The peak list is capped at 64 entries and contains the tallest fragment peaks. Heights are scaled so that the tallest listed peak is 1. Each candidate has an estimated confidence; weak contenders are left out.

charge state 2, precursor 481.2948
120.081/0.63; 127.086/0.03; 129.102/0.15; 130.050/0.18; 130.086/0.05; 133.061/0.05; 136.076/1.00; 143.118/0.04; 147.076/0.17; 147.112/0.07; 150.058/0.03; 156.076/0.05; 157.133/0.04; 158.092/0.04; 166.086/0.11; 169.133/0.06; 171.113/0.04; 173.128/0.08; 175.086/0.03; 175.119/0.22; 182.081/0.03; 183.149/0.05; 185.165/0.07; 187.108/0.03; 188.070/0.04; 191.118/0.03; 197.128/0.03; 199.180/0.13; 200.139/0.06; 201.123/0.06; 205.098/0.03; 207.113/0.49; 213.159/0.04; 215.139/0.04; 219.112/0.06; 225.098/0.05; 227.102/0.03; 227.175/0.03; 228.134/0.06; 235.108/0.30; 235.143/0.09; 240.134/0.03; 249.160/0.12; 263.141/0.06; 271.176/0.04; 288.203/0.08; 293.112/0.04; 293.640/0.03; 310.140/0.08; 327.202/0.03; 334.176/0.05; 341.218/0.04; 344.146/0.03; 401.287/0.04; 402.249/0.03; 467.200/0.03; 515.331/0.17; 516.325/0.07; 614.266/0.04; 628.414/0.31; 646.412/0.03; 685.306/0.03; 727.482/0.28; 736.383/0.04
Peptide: AYVLNIIR (confidence 99%)
Formula: C45H76N12O11 | Intensity explained: 56% | Backbone bonds with an ion: 6 of 7 | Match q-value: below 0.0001 | Organism: Mus musculus | Observed mass: 960.575 Da
Fragment matches:
120.081/0.63 "unassigned"; 127.086/0.03 "unassigned"; 129.102/0.15 "unassigned"; 130.050/0.18 "unassigned"; 130.086/0.05 "unassigned"; 133.061/0.05 "unassigned"; 136.076/1.00 "Imm-Y"; 143.118/0.04 "unassigned"; 147.076/0.17 "unassigned"; 147.112/0.07 "unassigned"; 150.058/0.03 "unassigned"; 156.076/0.05 "unassigned"; 157.133/0.04 "unassigned"; 158.092/0.04 "y1-NH3"; 166.086/0.11 "unassigned"; 169.133/0.06 "unassigned"; 171.113/0.04 "unassigned"; 173.128/0.08 "unassigned"; 175.086/0.03 "unassigned"; 175.119/0.22 "y1"; 182.081/0.03 "unassigned"; 183.149/0.05 "unassigned"; 185.165/0.07 "internal VL-CO"; 187.108/0.03 "unassigned"; 188.070/0.04 "unassigned"; 191.118/0.03 "unassigned"; 197.128/0.03 "unassigned"; 199.180/0.13 "internal II-CO"; 200.139/0.06 "internal LN-CO"; 201.123/0.06 "unassigned"; 205.098/0.03 "unassigned"; 207.113/0.49 "a2"; 213.159/0.04 "internal VL"; 215.139/0.04 "unassigned"; 219.112/0.06 "unassigned"; 225.098/0.05 "unassigned"; 227.102/0.03 "unassigned"; 227.175/0.03 "internal II"; 228.134/0.06 "internal LN"; 235.108/0.30 "b2"; 235.143/0.09 "internal YV-CO"; 240.134/0.03 "unassigned"; 249.160/0.12 "unassigned"; 263.141/0.06 "internal YV"; 271.176/0.04 "y2-NH3"; 288.203/0.08 "y2"; 293.112/0.04 "unassigned"; 293.640/0.03 "unassigned"; 310.140/0.08 "unassigned"; 327.202/0.03 "internal VLN"; 334.176/0.05 "b3"; 341.218/0.04 "internal LNI"; 344.146/0.03 "unassigned"; 401.287/0.04 "y3"; 402.249/0.03 "unassigned"; 467.200/0.03 "unassigned"; 515.331/0.17 "y4"; 516.325/0.07 "unassigned"; 614.266/0.04 "unassigned"; 628.414/0.31 "y5"; 646.412/0.03 "unassigned"; 685.306/0.03 "unassigned"; 727.482/0.28 "y6"; 736.383/0.04 "unassigned"

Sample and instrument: Sample origin: Mus musculus. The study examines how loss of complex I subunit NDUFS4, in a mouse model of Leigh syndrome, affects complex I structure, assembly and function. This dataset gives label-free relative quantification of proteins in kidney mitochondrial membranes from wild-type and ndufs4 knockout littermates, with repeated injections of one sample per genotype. The sample: material: kidney mitochondrial membranes; genotype: Ndufs4 knockout (-/-); health: Leigh syndrome model; time: age 4-5 weeks. The proteins were cleaved with trypsin. How were the spectra acquired? On Q Exactive HF, using HCD.